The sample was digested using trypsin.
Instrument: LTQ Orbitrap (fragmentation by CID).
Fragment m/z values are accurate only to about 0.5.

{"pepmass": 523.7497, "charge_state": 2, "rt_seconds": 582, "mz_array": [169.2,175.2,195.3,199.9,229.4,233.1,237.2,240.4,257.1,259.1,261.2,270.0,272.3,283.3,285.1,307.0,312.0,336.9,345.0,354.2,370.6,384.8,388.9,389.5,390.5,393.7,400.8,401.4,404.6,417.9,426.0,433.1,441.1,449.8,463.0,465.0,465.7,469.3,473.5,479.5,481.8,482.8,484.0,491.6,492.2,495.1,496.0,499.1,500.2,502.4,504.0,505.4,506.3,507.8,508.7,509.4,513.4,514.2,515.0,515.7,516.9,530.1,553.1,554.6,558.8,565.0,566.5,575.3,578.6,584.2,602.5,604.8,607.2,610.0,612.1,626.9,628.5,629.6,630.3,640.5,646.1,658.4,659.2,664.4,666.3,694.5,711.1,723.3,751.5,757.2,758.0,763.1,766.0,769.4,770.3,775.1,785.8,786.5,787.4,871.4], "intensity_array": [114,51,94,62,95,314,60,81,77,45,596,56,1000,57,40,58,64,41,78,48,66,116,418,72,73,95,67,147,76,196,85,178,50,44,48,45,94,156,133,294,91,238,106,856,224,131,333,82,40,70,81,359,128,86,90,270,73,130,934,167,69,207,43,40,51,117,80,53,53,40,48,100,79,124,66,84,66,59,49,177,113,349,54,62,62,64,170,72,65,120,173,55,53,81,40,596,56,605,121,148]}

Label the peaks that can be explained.
272.3 (y2) | 515.0 (precursor-18^2+) | 786.5 (y6) | 261.2 (b2) | 658.4 (y5) | 233.1 (a2) | 401.4 (y3) | 787.4 (y6 13C) | 393.7 (y6^2+) | 769.4 (y6-17) | 659.2 (y5 13C) | 175.2 (y1) | 770.3 (y6-17 13C)

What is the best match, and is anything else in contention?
{"M[Oxidation]LQQEEPR": 0.99}

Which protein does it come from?
GDP-mannose 4,6-dehydratase (gmd, A0A2T5IQ36), residues 238 to 245.